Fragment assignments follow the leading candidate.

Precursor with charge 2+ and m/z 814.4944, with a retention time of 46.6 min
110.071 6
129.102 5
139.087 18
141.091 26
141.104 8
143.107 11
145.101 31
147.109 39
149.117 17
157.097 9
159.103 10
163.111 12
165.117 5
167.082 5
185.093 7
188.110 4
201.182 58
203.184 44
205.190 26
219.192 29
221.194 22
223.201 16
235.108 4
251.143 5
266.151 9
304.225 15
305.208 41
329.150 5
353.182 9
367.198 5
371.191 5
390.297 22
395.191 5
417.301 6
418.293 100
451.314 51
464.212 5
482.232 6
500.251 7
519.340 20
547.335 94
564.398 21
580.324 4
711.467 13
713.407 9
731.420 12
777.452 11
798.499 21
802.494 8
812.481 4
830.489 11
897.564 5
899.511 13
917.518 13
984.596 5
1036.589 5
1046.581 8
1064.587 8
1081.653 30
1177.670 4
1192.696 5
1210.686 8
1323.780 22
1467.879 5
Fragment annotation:
* 451.314 = y1
* 564.398 = y2
* 711.467 = y3
* 798.499 = y4
* 897.564 = y5
* 984.596 = y6
* 1081.653 = y7
* 1210.686 = y8
* 418.293 = b1
* 547.335 = b2
* 731.420 = b4
* 830.489 = b5
* 917.518 = b6
* 1064.587 = b7
* 1177.670 = b8
* 713.407 = b4-H2O
* 812.481 = b5-H2O
* 899.511 = b6-H2O
* 1046.581 = b7-H2O
* 390.297 = a1
* 519.340 = a2
* 802.494 = a5
* 1036.589 = a7
* 157.097 = int(PS-CO)
* 167.082 = int(PS-H2O)
* 185.093 = int(PS)
* 235.108 = int(SF)
* 371.191 = int(PSVS)
* 305.208 = intact tag
Leading candidate: (itraq8)-IEPSVSFLK(itraq8)
Est. probability: 0.99
Lower-ranked matches: n/a
Error: -3.9 ppm
Explained intensity: 52%
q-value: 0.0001
Neutral mass: 1626.974 Da
Stretches of unproven order: none

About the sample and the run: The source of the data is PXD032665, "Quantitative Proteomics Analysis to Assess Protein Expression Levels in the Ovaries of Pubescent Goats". Sample organism: Capra hircus. Experimental condition: strain: Anhui white goat; material: ovary; itraq mix: prepubertal and pubertal ovaries. Digestion was done with trypsin. Data acquired on Q Exactive HF.